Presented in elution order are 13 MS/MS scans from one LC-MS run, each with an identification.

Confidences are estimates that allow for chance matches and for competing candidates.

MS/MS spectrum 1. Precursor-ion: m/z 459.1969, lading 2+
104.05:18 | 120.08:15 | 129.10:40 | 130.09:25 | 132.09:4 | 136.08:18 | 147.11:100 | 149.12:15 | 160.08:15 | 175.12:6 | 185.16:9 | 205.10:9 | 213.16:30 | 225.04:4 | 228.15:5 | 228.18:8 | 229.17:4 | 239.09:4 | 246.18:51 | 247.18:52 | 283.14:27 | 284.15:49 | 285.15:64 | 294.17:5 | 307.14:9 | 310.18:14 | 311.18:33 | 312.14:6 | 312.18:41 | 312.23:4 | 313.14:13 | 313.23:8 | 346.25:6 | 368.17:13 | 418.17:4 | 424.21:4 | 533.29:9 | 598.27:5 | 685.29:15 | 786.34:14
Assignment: MTSYQC(cam)K
ID confidence: high
Lower-ranked matches: none
Modified residues: carbamidomethylation on C6
Formula: C37H60N10O13S2
Theoretical neutral mass: 916.3783 Da
Backbone bonds with an ion: 5 of 6
Precursor neutral mass: 916.379 Da
Order not fixed by the main ion series: Y4-Q5
Ion assignments:
- 104.05: M immonium
- 129.10: y1-H2O
- 130.09: y1-NH3
- 136.08: Y immonium
- 147.11: y1
- 205.10: a2
- 307.14: y2
- 418.17: y3-NH3
- 598.27: y4
- 685.29: y5
- 786.34: y6

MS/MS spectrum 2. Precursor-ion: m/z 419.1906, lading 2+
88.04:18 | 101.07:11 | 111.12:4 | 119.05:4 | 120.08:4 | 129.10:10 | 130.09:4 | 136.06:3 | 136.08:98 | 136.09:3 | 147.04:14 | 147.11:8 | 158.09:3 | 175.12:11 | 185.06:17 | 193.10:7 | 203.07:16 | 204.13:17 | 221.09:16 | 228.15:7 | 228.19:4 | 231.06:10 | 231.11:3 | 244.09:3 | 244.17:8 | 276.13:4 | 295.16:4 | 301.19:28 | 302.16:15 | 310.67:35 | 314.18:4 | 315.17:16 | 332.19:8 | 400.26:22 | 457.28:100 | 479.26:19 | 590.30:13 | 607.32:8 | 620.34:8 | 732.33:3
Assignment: DDQFQGK
ID confidence: high
Lower-ranked matches: none
Modified residues: none
Formula: C35H52N10O14
Theoretical neutral mass: 836.3664 Da
Backbone bonds with an ion: 5 of 6
Precursor neutral mass: 836.367 Da
Order not fixed by the main ion series: none
Ion assignments:
- 88.04: a1
- 101.07: Q immonium
- 120.08: F immonium
- 129.10: y1-H2O
- 130.09: y1-NH3
- 147.11: y1
- 203.07: a2
- 204.13: y2
- 231.06: b2
- 314.18: y3-H2O
- 315.17: y3-NH3
- 332.19: y3
- 479.26: y4
- 590.30: y5-NH3
- 607.32: y5

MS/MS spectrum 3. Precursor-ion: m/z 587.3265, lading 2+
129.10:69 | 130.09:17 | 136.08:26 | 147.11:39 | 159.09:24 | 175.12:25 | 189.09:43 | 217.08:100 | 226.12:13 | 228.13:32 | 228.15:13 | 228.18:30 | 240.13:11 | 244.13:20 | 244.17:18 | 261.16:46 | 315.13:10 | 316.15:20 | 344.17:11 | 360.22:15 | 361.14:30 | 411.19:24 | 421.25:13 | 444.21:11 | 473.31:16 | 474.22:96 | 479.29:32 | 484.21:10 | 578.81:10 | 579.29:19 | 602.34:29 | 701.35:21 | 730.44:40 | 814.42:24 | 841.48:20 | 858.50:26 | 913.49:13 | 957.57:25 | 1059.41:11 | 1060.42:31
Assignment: SEVQKEIVNK
ID confidence: high
Lower-ranked matches: none
Modified residues: none
Formula: C50H88N14O18
Theoretical neutral mass: 1172.6401 Da
Backbone bonds with an ion: 8 of 9
Precursor neutral mass: 1172.638 Da
Order not fixed by the main ion series: S1-E2
Ion assignments:
- 129.10: y1-H2O
- 130.09: y1-NH3
- 147.11: y1
- 189.09: a2
- 217.08: b2
- 228.13: int VQ
- 244.13: y2-NH3
- 261.16: y2
- 316.15: b3
- 360.22: y3
- 421.25: y7-NH3(2+)
- 444.21: b4
- 473.31: y4
- 479.29: y8(2+)
- 578.81: precursor-NH3(2+)
- 602.34: y5
- 701.35: b6
- 730.44: y6
- 814.42: b7
- 841.48: y7-NH3
- 858.50: y7
- 913.49: b8
- 957.57: y8

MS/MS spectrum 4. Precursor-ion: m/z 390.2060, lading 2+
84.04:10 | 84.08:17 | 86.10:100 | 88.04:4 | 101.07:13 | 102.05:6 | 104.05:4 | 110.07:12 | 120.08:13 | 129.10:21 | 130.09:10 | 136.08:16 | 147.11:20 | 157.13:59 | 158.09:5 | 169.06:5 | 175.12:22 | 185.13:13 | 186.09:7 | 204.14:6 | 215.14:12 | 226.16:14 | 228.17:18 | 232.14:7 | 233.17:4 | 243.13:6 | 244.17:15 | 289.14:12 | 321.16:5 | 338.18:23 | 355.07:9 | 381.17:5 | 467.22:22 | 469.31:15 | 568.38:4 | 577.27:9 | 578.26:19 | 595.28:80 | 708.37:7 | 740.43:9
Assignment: AIGGGNYK
ID confidence: fairly high
Lower-ranked matches: none
Modified residues: none
Formula: C34H54N10O11
Theoretical neutral mass: 778.3974 Da
Backbone bonds with an ion: 3 of 7
Precursor neutral mass: 778.397 Da
Order not fixed by the main ion series: G3-Y7
Ion assignments:
- 84.08: K-NH3 immonium
- 86.10: L/I immonium
- 129.10: y1-H2O
- 130.09: y1-NH3
- 136.08: Y immonium
- 147.11: y1
- 157.13: a2
- 185.13: b2
- 338.18: b5-H2O
- 578.26: y6-NH3
- 595.28: y6
- 708.37: y7

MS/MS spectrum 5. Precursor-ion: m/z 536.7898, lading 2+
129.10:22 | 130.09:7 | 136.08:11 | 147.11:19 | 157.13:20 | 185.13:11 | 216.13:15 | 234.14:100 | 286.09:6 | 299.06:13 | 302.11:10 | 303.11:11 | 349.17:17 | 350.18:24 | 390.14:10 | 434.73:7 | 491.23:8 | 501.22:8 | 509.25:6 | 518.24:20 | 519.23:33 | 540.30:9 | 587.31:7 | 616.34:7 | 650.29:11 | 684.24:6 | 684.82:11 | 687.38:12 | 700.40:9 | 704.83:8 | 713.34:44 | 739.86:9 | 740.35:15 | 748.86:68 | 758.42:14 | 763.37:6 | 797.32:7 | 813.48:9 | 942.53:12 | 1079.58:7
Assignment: VSQAAAELQR
ID confidence: fairly high
Lower-ranked matches: KAEGAQNQVK - very low
Different peptides fit this precursor.
Modified residues: none
Formula: C44H77N15O16
Theoretical neutral mass: 1071.5673 Da
Backbone bonds with an ion: 3 of 9
Precursor neutral mass: 1071.565 Da
Order not fixed by the main ion series: V1-Q3, A6-R10
Ion assignments, assuming the first:
- 434.73: y8-H2O(2+)
- 616.34: y5
- 687.38: y6
- 758.42: y7

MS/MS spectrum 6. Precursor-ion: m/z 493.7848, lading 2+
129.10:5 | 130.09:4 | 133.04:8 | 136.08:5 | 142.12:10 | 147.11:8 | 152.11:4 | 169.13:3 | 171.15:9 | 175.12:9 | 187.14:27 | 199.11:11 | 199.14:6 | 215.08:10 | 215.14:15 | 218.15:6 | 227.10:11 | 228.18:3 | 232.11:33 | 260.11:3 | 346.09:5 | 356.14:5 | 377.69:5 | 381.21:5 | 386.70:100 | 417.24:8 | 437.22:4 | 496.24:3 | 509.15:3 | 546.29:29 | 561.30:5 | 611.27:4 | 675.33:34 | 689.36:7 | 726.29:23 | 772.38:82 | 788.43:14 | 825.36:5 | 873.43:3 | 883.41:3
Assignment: VVVQDLGTR
ID confidence: fairly high
Lower-ranked matches: none
Modified residues: none
Formula: C42H75N13O14
Theoretical neutral mass: 985.5556 Da
Backbone bonds with an ion: 4 of 8
Precursor neutral mass: 985.555 Da
Order not fixed by the main ion series: D5-T8
Ion assignments:
- 171.15: a2
- 175.12: y1
- 199.14: b2
- 561.30: y5
- 689.36: y6
- 788.43: y7
Another precursor seems to contribute: LTPEEIER/2 at m/z 493.76, with b2 215.14, y3 417.24, y4 546.29, y5 675.33, y6 772.38, y7 873.43

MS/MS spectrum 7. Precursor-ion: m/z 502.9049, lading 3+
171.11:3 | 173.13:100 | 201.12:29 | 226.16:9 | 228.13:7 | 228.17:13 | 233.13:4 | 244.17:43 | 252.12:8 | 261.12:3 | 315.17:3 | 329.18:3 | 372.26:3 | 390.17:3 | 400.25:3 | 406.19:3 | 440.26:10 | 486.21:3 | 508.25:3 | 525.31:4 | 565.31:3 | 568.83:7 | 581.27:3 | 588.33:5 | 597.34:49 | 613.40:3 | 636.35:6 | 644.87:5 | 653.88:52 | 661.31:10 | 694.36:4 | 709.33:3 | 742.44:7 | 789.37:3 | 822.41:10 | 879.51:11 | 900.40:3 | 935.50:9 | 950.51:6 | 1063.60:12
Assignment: INTPYEQGTPC(cam)AR
ID confidence: fairly high
Lower-ranked matches: none
Modified residues: carbamidomethylation on C11
Formula: C63H99N19O22S
Theoretical neutral mass: 1505.6933 Da
Backbone bonds with an ion: 6 of 12
Precursor neutral mass: 1505.693 Da
Order not fixed by the main ion series: I1-N2, P4-E6, G8-T9, C11-R13
Ion assignments:
- 228.13: b2
- 252.12: y4(2+)
- 329.18: b3
- 406.19: y3
- 486.21: y4-NH3
- 661.31: y6
- 789.37: y7
- 900.40: y8-H2O
Another precursor seems to contribute: SLLGSGIHEQLKPK/3 at m/z 502.96, with b2 201.12, y2 244.17, y3 372.26, y5 613.40, y6 742.44, y7 879.51

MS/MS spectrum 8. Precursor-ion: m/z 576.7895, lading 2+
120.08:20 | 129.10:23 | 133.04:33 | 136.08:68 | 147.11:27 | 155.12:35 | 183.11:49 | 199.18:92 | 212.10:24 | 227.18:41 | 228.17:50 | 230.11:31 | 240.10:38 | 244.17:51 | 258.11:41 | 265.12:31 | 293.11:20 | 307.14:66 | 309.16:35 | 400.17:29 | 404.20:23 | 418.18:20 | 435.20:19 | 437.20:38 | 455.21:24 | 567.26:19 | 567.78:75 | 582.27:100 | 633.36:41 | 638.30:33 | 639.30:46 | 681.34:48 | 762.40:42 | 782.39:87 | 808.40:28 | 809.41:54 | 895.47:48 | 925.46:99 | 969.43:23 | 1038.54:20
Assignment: QEITVFQC(cam)K
ID confidence: high
Lower-ranked matches: none
Modified residues: carbamidomethylation on C8
Formula: C50H81N13O16S
Theoretical neutral mass: 1151.5645 Da
Backbone bonds with an ion: 7 of 8
Precursor neutral mass: 1151.564 Da
Order not fixed by the main ion series: Q1-E2
Ion assignments:
- 120.08: F immonium
- 129.10: y1-H2O
- 133.04: C(cam) immonium
- 147.11: y1
- 230.11: a2
- 240.10: b2-H2O
- 258.11: b2
- 307.14: y2
- 418.18: y3-NH3
- 435.20: y3
- 455.21: b4-NH3
- 567.78: precursor-H2O(2+)
- 582.27: y4
- 681.34: y5
- 782.39: y6
- 895.47: y7

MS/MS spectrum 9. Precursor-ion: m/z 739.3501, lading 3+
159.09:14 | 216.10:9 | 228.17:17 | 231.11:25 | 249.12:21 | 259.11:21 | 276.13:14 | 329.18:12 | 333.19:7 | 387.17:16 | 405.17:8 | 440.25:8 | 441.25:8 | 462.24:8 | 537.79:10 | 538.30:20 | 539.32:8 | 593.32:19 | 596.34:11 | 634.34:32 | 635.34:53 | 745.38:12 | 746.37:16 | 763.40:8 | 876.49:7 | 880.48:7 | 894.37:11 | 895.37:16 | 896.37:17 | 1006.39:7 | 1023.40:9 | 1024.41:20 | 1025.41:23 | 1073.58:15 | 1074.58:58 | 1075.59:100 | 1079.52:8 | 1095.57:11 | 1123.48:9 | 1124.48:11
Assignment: KAEPLGPWSQVEGMEDWEK
ID confidence: fairly high
Lower-ranked matches: none
Modified residues: none
Formula: C99H146N24O32S
Theoretical neutral mass: 2215.0256 Da
Backbone bonds with an ion: 6 of 18
Precursor neutral mass: 2215.028 Da
Order not fixed by the main ion series: K1-E3, P4-L5, P7-V11, G13-D16, W17-K19
Ion assignments:
- 159.09: W immonium
- 329.18: b3
- 462.24: y3
- 539.32: b5
- 596.34: b6
- 894.37: y7
- 1006.39: y8-NH3
- 1023.40: y8

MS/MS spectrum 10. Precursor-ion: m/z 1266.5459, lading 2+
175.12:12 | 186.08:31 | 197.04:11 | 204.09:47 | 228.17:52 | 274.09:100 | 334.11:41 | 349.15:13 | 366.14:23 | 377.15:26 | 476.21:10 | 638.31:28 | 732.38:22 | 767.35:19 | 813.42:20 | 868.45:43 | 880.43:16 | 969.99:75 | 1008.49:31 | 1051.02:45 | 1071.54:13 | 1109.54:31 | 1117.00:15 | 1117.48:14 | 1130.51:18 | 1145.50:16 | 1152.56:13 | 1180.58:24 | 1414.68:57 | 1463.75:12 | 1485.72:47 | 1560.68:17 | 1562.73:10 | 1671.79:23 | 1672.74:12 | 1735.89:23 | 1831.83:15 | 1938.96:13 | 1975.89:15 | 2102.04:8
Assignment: NQGPC(cam)GSC(cam)WAFSATGALEGQMFR
ID confidence: high
Lower-ranked matches: none
Modified residues: carbamidomethylation on C5 and carbamidomethylation on C8
Formula: C107H158N32O34S3
Theoretical neutral mass: 2531.0780 Da
Backbone bonds with an ion: 14 of 22
Precursor neutral mass: 2531.077 Da
Order not fixed by the main ion series: N1-Q2, P4-C5, G6-S7, F11-S12, G15-A16, G19-F22
Ion assignments:
- 175.12: y1
- 638.31: y5
- 767.35: y6
- 880.43: y7
- 1008.49: y9
- 1109.54: y10
- 1117.00: y20(2+)
- 1145.50: y21(2+)
- 1180.58: y11
- 1414.68: y13
- 1485.72: y14
- 1671.79: y15
- 1831.83: y16
- 1975.89: y18

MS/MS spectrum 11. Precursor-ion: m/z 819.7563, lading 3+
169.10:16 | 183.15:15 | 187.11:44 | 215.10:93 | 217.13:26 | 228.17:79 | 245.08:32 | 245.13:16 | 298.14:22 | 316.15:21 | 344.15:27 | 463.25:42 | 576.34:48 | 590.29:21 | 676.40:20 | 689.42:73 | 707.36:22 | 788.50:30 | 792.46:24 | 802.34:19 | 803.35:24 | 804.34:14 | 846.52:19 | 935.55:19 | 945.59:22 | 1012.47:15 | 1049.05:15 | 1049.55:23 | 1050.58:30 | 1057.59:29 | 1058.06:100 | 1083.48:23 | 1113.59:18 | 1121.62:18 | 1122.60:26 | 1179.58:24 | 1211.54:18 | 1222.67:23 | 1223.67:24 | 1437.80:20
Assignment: VDEPNSELHTLTADFVIISASAK
ID confidence: high
Lower-ranked matches: none
Modified residues: none
Formula: C108H173N27O38
Theoretical neutral mass: 2456.2435 Da
Backbone bonds with an ion: 11 of 22
Precursor neutral mass: 2456.247 Da
Order not fixed by the main ion series: P4-L11, S19-K23
Ion assignments:
- 187.11: a2
- 215.10: b2
- 245.08: int DE
- 316.15: a3
- 344.15: b3
- 463.25: y5
- 576.34: y6
- 689.42: y7
- 788.50: y8
- 935.55: y9
- 1049.05: y20-NH3(2+)
- 1049.55: y20-NH3(2+) 13C
- 1050.58: y10
- 1113.59: y21-NH3(2+)
- 1121.62: y11
- 1179.58: y22(2+)
- 1222.67: y12
- 1223.67: y12 13C

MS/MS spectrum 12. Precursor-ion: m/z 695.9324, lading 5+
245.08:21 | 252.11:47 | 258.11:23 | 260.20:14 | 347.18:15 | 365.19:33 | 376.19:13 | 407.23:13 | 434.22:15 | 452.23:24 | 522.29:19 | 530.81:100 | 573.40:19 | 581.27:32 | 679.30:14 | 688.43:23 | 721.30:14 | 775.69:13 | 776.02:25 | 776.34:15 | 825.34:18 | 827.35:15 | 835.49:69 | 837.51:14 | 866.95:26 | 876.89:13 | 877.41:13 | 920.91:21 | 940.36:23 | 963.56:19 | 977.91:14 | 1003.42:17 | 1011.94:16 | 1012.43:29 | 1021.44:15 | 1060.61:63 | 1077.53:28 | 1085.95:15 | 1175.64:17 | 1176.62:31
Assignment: HNLSEDEDTAQFHQVSDSFLDPQFDLSLLK
ID confidence: fairly high
Lower-ranked matches: none
Modified residues: none
Formula: C153H227N39O54
Theoretical neutral mass: 3474.6216 Da
Backbone bonds with an ion: 13 of 29
Precursor neutral mass: 3474.626 Da
Order not fixed by the main ion series: H1-N2, D6-E7, T9-L20, L26-L28, L29-K30
Ion assignments:
- 245.08: int ED
- 252.11: b2
- 260.20: y2
- 347.18: b3-H2O
- 365.19: b3
- 376.19: int FLD
- 434.22: b4-H2O
- 452.23: b4
- 522.29: y9-NH3(2+)
- 530.81: y9(2+)
- 573.40: y5
- 581.27: b5
- 688.43: y6
- 825.34: b7
- 835.49: y7
- 940.36: b8
- 963.56: y8
- 1011.94: b18-H2O(2+)
- 1012.43: b18-NH3(2+)
- 1060.61: y9
- 1085.95: b19-NH3(2+)
- 1175.64: y10

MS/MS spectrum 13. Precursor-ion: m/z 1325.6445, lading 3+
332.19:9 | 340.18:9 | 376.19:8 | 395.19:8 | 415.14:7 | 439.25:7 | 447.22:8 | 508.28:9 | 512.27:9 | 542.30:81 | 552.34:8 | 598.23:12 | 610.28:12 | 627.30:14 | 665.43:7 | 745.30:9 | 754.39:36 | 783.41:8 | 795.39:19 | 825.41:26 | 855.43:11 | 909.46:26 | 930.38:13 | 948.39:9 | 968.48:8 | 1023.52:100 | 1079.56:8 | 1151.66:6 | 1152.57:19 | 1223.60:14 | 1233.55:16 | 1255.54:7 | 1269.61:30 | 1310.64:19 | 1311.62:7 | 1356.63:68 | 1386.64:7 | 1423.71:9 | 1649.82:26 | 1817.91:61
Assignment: AWSWSGDSAPVELLLSDETLPAPELSAEPATPDPAAGAR
ID confidence: fairly high
Lower-ranked matches: none
Modified residues: none
Formula: C176H268N44O61
Theoretical neutral mass: 3973.9222 Da
Backbone bonds with an ion: 12 of 38
Precursor neutral mass: 3973.912 Da
Order not fixed by the main ion series: A1-A9, P10-L13, L14-L20, P21-A22, P23-E24, P29-A30, P32-D33, P34-R39
Ion assignments:
- 340.18: int PEL
- 395.19: int PAPE
- 439.25: int PVEL
- 508.28: int PAPEL
- 512.27: y11(2+)
- 542.30: y6
- 552.34: int PVELL
- 627.30: int PELSAE
- 665.43: int PVELLL
- 754.39: y8
- 825.41: y17(2+)
- 855.43: y9
- 909.46: y19(2+)
- 930.38: b9-H2O
- 948.39: b9
- 1023.52: y11
- 1152.57: y12
- 1223.60: y13
- 1255.54: b12-H2O
- 1310.64: y14
- 1386.64: b13
- 1423.71: y15
- 1649.82: y17
- 1817.91: y19

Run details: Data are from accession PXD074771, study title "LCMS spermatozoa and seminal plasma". The sample was sourced from Equus caballus. The sample: material: seminal plasma. Digested with trypsin. The measurements used Q Exactive HF as the mass spectrometer and HCD for fragmentation.